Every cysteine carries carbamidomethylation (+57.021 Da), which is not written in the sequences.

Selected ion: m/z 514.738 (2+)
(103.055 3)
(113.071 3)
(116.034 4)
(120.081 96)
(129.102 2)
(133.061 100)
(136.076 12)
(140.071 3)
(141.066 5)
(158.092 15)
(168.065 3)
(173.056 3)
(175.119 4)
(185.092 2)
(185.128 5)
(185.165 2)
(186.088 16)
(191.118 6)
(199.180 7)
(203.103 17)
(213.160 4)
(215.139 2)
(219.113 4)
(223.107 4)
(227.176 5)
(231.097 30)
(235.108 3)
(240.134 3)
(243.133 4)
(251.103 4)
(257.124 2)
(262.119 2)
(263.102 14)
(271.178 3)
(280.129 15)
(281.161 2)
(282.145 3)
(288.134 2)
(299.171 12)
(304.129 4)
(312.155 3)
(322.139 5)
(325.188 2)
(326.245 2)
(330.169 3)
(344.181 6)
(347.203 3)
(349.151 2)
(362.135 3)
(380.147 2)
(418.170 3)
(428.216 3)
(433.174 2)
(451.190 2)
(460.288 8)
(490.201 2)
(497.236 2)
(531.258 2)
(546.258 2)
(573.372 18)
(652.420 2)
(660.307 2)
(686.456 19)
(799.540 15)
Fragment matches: {"y(1)+": 133.061, "y(2)+": 280.129, "b(2)+": 186.088, "b(3)+": 299.171, "b(4)+": 428.216, "y(1)-NH3+": 116.034, "y(2)-H2O+": 262.119, "y(2)-NH3+": 263.102, "b(3)-H2O+": 281.161, "b(3)-NH3+": 282.145, "b(5)-H2O+": 497.236, "a(2)+": 158.092, "a(3)+": 271.178, "internal-AL": 185.128, "internal-AF-CO": 191.118, "internal-LE-CO": 215.139, "internal-AF": 219.113, "internal-SY-CO": 223.107, "internal-YA": 235.108, "internal-LE": 243.133, "internal-SY": 251.103, "internal-SYA-H2O": 304.129, "internal-SYA": 322.139, "internal-ESY-H2O": 362.135, "internal-ESY": 380.147, "immonium F": 120.081, "immonium Y": 136.076}
Suggested sequence: NALESYAFN
Chance of being right: 98%
Monoisotopic mass: 1027.4611 Da | Cleavages seen: 5 of 8 | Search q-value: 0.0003 | Observed mass: 1027.461 Da | Termini: one end was not made by the enzyme | Order not fixed by the main ion series: N1-A2, S5-A7

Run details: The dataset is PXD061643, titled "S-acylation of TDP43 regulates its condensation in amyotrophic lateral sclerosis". The sample under study is from Homo sapiens. The proteins underwent trypsin digestion. Measured on Q Exactive (HCD).